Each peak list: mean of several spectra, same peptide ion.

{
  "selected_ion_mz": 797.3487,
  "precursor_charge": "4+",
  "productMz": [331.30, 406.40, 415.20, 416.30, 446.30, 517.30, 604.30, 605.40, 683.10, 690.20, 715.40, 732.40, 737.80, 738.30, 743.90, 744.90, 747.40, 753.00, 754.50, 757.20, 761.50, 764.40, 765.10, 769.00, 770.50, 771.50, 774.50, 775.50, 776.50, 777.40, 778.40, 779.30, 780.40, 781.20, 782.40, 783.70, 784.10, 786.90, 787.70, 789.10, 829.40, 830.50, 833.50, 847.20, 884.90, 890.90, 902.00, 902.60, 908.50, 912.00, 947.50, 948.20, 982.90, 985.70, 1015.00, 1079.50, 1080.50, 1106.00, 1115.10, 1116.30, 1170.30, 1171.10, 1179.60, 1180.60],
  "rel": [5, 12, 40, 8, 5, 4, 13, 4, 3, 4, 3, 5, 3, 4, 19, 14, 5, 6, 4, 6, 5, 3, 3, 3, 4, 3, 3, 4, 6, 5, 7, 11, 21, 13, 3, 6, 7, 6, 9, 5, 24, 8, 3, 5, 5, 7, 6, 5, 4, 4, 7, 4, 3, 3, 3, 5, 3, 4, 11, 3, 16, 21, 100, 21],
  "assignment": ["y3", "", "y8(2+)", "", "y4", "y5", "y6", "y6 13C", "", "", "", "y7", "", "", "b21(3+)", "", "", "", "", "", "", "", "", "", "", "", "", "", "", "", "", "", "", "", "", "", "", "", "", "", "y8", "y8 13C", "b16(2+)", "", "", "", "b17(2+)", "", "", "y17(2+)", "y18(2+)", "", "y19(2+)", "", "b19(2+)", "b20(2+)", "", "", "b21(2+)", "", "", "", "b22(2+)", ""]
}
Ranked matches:
1. ENDGKPDYDTSAAETAHPEEAEPQSADVGR | very strong
PTMs: none | Calculated monoisotopic mass: 3185.3657 Da | Explained intensity: 48% | Bonds covered: 14 of 29 | Order not shown by the fragments: E1-S11, E14-A16, P18-E19, V28-R30

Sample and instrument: Source organism: Rattus norvegicus. Fragmentation was done with CID. Fragments were measured at unit resolution, so match them within 0.5 m/z.